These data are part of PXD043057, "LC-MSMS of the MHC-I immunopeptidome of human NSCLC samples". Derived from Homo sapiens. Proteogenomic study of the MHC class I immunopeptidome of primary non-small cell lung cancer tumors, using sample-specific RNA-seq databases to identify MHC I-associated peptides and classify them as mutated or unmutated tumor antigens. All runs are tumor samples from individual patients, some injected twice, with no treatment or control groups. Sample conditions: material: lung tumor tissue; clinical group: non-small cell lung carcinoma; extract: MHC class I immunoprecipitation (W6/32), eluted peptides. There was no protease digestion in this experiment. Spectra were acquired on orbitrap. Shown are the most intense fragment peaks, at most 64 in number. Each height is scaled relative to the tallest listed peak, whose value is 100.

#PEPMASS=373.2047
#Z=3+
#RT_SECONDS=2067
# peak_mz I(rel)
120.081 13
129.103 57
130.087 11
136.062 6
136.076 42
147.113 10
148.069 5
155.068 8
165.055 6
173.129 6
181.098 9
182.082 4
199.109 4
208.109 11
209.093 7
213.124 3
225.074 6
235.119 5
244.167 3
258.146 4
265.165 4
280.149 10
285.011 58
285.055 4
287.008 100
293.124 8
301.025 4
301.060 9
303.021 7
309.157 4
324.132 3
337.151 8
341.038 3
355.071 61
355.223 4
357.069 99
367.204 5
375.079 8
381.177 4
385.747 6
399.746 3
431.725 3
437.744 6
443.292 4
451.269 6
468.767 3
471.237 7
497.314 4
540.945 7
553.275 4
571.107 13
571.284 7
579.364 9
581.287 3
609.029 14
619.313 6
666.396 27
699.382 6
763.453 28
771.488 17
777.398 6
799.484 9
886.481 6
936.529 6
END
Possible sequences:
1. QPEPSKRLY, 0.99
Mods: none; Calculated monoisotopic mass: 1116.5928 Da; Intensity explained: 19%; Cleavages seen: 5 of 8; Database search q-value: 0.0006; Measured neutral mass: 1116.592 Da
Identified fragments: 136.076 = imm Y | 182.082 = y1 | 208.109 = b2-H2O | 209.093 = b2-NH3 | 337.151 = b3-H2O | 367.204 = parent-H2O+++ | 437.744 = y7-H2O++ | 451.269 = y3 | 468.767 = b8++ | 579.364 = y4 | 666.396 = y5 | 763.453 = y6 | 936.529 = b8